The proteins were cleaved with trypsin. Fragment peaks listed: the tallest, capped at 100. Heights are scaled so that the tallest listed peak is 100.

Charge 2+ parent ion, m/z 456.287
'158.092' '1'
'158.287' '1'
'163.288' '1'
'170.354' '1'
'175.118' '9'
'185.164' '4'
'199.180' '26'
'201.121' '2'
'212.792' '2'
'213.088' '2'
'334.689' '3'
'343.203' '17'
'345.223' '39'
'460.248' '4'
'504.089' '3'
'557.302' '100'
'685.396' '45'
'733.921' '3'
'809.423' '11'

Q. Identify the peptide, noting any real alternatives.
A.
#1 LIKPDLGR (0.99)

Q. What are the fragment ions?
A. y5 = 557.302; y6 = 685.396; y3 = 345.223; a2 = 199.180; y6²⁺ = 343.203; y1 = 175.118; y4 = 460.248; y6-NH3²⁺ = 334.689; internal-PD = 213.088; y1-NH3 = 158.092

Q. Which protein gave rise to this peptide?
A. Asparagine synthetase [glutamine-hydrolyzing] 2 (ASN2, Q9LV77), residues 416 to 423; it is shared, with other genes numbering 1.

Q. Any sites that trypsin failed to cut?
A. Count: 0.